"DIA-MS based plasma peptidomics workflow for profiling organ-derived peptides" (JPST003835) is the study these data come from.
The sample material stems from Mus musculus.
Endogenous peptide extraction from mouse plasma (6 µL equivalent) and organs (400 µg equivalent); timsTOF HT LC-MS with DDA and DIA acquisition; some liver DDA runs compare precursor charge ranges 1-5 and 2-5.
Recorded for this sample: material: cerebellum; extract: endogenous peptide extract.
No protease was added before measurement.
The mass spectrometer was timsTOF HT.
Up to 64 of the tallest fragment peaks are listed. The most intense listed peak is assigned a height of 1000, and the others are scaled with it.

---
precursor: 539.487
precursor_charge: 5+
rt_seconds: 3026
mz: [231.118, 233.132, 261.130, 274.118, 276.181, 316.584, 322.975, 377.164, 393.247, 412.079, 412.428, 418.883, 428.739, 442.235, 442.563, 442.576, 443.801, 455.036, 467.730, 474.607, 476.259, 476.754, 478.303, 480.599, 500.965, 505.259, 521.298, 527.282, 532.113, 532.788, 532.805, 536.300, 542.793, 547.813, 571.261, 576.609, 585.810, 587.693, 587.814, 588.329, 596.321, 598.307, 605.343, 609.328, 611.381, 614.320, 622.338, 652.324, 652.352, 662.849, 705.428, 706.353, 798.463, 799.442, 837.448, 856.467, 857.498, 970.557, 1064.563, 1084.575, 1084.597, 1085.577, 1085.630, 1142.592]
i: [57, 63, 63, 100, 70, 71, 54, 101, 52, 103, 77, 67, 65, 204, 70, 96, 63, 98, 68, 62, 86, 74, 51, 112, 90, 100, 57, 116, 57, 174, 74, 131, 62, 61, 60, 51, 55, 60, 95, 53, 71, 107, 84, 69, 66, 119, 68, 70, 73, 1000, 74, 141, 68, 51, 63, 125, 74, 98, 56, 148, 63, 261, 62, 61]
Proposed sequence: ATDWRLILDWVPYINGKFKKDD
Confidence: 90%
PTMs: none | Calculated monoisotopic mass: 2692.4013 Da | Matched intensity: 37% | Source protein: Cytochrome b-c1 complex subunit 10 (Uqcr11, Q9CPX8) | Position in protein: 35-56 | Protein's organism: Mus musculus | Neutral mass: 2692.399 Da
Interpreted peaks: 377.16 y3, 428.74 b7++, 442.24 y11+++, 467.73 y8-NH3++, 505.26 y4, 532.79 y9++, 542.79 b9++, 614.32 y10++, 652.32 y5, 662.85 y11++, 837.45 y7, 856.47 b7, 1064.56 y9, 1084.58 b9